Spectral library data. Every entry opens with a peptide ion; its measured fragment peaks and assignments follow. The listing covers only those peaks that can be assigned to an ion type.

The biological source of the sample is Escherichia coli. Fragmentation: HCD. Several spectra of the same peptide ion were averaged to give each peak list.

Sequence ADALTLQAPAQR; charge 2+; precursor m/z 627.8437
175.117	78	y1
187.069	21	b2
258.106	48	b3
286.145	33	y2-NH3
343.195	28	a4
371.190	36	b4
454.228	62	b5-H2O
471.261	37	y4
542.301	40	y5
670.362	100	y6
783.445	49	y7
884.487	88	y8
Certainty: 99%

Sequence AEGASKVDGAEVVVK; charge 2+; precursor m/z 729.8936
129.102	100	y1-H2O
130.086	36	y1-NH3
147.113	99	y1
173.092	25	a2
201.087	31	b2
216.134	34	internal SK
228.171	13	y2-H2O
246.181	96	y2
301.151	20	a4
329.146	21	b4
345.249	35	y3
416.178	17	b5
444.319	24	y4
508.238	43	b11²⁺
544.275	22	b6
557.772	43	b12²⁺
565.824	25	y11²⁺
629.855	83	y13²⁺
643.342	41	b7
694.376	16	y14²⁺
701.420	37	y7
720.888	27	precursor-H2O²⁺
721.377	30	precursor-NH3²⁺
758.370	27	b8
816.446	63	y8
886.434	14	b10
915.514	78	y9
1015.469	64	b11
1043.613	23	y10
1114.538	59	b12
1130.643	33	y11
1213.609	48	b13
1312.672	19	b14
Certainty: 99%

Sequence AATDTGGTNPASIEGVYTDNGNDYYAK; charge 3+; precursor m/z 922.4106
102.056	6	immonium E
129.102	40	y1-H2O
130.086	24	y1-NH3
136.075	100	immonium Y
143.081	12	b2
147.112	32	y1
155.081	6	internal AT-H2O
173.091	6	internal AT
187.070	6	internal EG
201.124	6	y2-NH3
218.150	30	y2
237.122	8	internal YT-CO
238.120	8	internal PAS-H2O
244.128	7	b3
256.129	9	internal PAS
263.138	6	internal VY
265.118	12	internal YT
300.155	10	internal IEG
359.159	7	b4
381.213	26	y3
544.276	26	y4
659.301	10	y5
662.287	9	y11²⁺
771.326	32	b9-H2O
772.316	8	b9-NH3
789.339	24	b9
830.367	28	y7
939.405	7	b11-H2O
940.417	11	y17²⁺
944.412	36	y8
957.434	12	b11
1026.441	40	b12-H2O
1042.417	8	y9-NH3
1044.455	10	b12
1059.436	44	y9
1160.478	64	y10
1323.541	71	y11
1326.581	7	b15-NH3
1343.595	10	b15
1479.631	24	y13
Certainty: 99%

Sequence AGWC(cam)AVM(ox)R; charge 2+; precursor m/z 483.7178
101.071	6	a2
104.053	5	immonium M
129.066	9	b2
133.042	5	immonium C(cam)
158.092	6	y1-NH3
159.092	100	immonium W
175.120	32	y1
315.147	8	b3
322.153	6	y2
326.650	4	y5²⁺
357.223	7	y3-CH4SO
411.175	7	y6-NH3²⁺
419.690	6	y6²⁺
421.224	15	y3
428.263	24	y4-CH4SO
492.260	35	y4
588.293	51	y5-CH4SO
652.290	53	y5
774.377	6	y6-CH4SO
Certainty: 99%